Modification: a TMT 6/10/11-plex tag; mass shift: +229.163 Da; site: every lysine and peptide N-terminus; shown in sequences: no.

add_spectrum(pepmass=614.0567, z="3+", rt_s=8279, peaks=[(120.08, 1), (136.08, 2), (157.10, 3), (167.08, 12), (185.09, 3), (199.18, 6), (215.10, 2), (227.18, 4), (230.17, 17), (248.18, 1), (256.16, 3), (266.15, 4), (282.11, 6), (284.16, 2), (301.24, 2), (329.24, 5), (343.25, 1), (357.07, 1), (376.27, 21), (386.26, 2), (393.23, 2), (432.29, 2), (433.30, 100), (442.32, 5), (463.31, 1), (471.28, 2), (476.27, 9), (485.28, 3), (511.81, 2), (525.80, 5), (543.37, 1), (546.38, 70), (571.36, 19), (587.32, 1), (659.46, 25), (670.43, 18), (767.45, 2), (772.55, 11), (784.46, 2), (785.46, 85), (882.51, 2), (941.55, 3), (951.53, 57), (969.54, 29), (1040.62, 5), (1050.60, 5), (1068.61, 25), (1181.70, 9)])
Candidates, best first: {"VLEVDPSVLILGK": "99%"}
PTMs: only the fixed ones | Chemical formula: C80[13C]8H152N16[15N]2O23 | Share of listed intensity explained: 92% | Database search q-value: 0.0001 | Protein's organism: Drosophila melanogaster | Order taken from the database: none
Interpreted peaks: y1 = 376.27, y2 = 433.30, y3 = 546.38, y4 = 659.46, y5 = 772.55, b1 = 329.24, b2 = 442.32, b3 = 571.36, b4 = 670.43, b5 = 785.46, b6 = 882.51, b7 = 969.54, b8 = 1068.61, b9 = 1181.70, b5-18 = 767.45, b7-18 = 951.53, b8-18 = 1050.60, a1 = 301.24, a3 = 543.37, a7 = 941.55, a8 = 1040.62, PS-28 internal = 157.10, PS-18 internal = 167.08, PS internal = 185.09, LI-28 internal = 199.18, VD internal = 215.10, LI internal = 227.18, PSV-18 internal = 266.15, PSV internal = 284.16, cleaved tag = 230.17

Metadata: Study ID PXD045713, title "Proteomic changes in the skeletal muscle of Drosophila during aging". organism=Drosophila melanogaster. Recorded for this sample: run type: fraction series; strain: w1118; material: thorax (skeletal muscle), male; mixed conditions: age 1 week and 8 weeks; fraction: 6. Protease for the digest: trypsin. Spectra were recorded on Orbitrap Fusion using HCD fragmentation.